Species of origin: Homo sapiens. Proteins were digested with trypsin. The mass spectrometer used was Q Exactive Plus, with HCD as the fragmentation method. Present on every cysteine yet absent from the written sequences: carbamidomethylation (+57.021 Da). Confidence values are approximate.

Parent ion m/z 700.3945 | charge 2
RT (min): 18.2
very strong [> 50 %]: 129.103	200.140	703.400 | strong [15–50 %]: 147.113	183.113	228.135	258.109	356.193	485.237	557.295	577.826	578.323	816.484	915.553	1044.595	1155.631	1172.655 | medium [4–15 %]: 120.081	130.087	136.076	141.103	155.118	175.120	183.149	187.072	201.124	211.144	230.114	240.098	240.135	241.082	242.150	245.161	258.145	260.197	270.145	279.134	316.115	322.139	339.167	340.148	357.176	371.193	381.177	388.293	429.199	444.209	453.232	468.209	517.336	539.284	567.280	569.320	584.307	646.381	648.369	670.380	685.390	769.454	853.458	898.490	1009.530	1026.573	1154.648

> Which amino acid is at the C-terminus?
Lysine (K)

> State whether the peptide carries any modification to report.
No modification to report.

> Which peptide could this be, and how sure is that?
NLQEVLGEEKLK
P(correct): 0.99

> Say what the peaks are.
m/z 200.140: a2
m/z 129.103: y1-H2O
m/z 703.400: y6
m/z 816.484: y7
m/z 1044.595: y9
m/z 228.135: b2
m/z 915.553: y8
m/z 356.193: b3
m/z 258.109: int(QE)
m/z 1172.655: y10
m/z 1155.631: y10-NH3
m/z 485.237: b4
m/z 147.113: y1
m/z 578.323: y10-NH3²⁺
m/z 577.826: y10-H2O²⁺
m/z 240.135: int(EK-H2O)
m/z 517.336: y4
m/z 339.167: b3-NH3
m/z 130.087: y1-NH3
m/z 242.150: int(LQ)
m/z 260.197: y2
m/z 388.293: y3
m/z 357.176: int(QEV)
m/z 429.199: int(LGEE)
m/z 240.098: int(QE-H2O)
m/z 258.145: int(EK)
m/z 468.209: b4-NH3
m/z 230.114: int(QE-CO)
m/z 567.280: b5-NH3
m/z 316.115: int(GEE)
m/z 371.193: int(LQE)
m/z 646.381: y5
m/z 1154.648: y10-H2O
m/z 584.307: b5
m/z 187.072: int(GE)
m/z 685.390: y6-H2O
m/z 444.209: int(GEEK)

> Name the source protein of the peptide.
Tyrosine--tRNA ligase, cytoplasmic (YARS1, P54577), residues 17 to 28.

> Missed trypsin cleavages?
Missed cleavage count: 1; located after K10.